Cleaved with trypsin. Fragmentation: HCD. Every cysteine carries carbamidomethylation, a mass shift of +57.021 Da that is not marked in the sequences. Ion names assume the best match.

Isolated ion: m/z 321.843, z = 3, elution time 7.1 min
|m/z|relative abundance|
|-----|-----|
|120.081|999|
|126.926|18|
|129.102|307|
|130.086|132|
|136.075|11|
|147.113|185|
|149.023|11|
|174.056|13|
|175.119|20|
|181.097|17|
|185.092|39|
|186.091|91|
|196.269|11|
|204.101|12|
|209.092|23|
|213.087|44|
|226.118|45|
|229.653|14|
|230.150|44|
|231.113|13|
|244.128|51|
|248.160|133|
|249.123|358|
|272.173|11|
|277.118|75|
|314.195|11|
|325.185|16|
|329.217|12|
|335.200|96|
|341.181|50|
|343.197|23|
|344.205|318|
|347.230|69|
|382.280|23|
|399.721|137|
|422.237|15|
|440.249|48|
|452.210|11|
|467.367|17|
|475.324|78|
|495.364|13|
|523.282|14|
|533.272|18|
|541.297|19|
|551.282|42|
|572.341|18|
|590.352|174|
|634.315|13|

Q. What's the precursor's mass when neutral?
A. Using (m/z − 1.00728) × 3, the mass is 962.507 Da.

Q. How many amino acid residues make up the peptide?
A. 8 residues long.

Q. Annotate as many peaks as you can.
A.
m/z 120.081: Imm-F
m/z 129.102: y(1)-18
m/z 130.086: y(1)-17
m/z 147.113: y(1)
m/z 185.092: int. PD-28
m/z 213.087: int. PD
m/z 229.653: y(4)-17^2
m/z 230.150: y(2)-18
m/z 244.128: int. DK
m/z 248.160: y(2)
m/z 249.123: a(2)
m/z 277.118: b(2)
m/z 329.217: y(3)-18
m/z 335.200: y(6)-18^2
m/z 341.181: int. PDK
m/z 343.197: int. DKV
m/z 344.205: y(6)^2
m/z 347.230: y(3)
m/z 399.721: y(7)-18^2
m/z 440.249: int. PDKV
m/z 475.324: y(4)
m/z 541.297: int. PDKVT
m/z 572.341: y(5)-18
m/z 590.352: y(5)

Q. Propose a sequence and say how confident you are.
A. {"FEPDKVTK": 0.99}

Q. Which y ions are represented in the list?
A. y1, y2, y3, y4, y5 and y6.